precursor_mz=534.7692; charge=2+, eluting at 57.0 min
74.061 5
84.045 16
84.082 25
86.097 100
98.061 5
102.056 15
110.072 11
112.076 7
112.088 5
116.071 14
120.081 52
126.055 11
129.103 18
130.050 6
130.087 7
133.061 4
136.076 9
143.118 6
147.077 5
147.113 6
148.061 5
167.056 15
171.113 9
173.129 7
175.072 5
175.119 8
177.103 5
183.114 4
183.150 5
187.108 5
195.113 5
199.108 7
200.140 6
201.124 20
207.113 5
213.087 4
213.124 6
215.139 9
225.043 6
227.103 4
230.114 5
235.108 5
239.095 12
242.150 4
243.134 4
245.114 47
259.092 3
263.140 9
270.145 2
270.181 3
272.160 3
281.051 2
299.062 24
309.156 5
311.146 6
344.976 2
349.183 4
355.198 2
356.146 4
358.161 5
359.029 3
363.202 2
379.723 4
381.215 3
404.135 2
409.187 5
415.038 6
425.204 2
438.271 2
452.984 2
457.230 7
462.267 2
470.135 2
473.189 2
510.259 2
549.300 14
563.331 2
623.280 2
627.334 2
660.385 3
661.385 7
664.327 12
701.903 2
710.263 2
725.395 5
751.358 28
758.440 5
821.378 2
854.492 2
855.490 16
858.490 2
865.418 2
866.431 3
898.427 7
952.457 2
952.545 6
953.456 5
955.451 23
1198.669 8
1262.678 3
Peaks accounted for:
86.097 imm L/I
112.088 imm R-NH3
120.081 imm F
143.118 a2
171.113 b2
175.119 y1
349.183 y3
462.267 y4
549.300 y5
664.327 y6
751.358 y7
898.427 y8
955.451 y9
Interpretation: LGFSN(deam)SLSSR
Certainty: 99%
PTMs: deamidation on N5 | Error: -0.8 ppm | Share of listed intensity explained: 33% | Bonds covered: 8 of 9 | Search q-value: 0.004

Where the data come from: The digest was prepared with trypsin. Instrument: Q Exactive.